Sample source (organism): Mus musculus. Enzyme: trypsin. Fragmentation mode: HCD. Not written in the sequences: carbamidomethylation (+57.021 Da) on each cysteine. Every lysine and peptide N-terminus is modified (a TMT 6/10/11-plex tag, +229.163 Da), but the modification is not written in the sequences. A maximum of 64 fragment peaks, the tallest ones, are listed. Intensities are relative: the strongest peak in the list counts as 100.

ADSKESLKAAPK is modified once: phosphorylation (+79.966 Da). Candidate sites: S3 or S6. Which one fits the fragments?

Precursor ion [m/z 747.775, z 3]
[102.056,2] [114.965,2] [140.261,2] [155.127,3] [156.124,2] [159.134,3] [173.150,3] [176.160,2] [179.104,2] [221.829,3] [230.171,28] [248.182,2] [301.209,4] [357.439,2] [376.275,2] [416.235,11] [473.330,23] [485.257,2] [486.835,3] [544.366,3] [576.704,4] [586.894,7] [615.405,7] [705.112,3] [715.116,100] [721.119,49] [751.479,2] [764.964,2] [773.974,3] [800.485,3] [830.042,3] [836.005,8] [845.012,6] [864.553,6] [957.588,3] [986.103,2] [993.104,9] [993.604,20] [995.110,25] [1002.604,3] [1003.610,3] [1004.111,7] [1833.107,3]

Fits S3, not S6: y7^2 at 586.894 and y9^2 at 830.042. S3 is the site: ADS(ph)KESLKAAPK.

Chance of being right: 0.98
Assigned peaks:
* 715.12 = prec-H3PO4^3
* 230.17 = cleaved tag
* 473.33 = y2
* 416.24 = b2
* 836.01 = b10-H3PO4^2
* 586.89 = y7^2
* 615.41 = y4
* 864.55 = y10-H3PO4^2
* 301.21 = b1
* 544.37 = y3
* 800.49 = b9-H3PO4^2
* 830.04 = y9^2
* 486.84 = y5^2
* 376.28 = y1
* 764.96 = b8-H3PO4^2
* 485.26 = b3-H3PO4
* 102.06 = Imm-E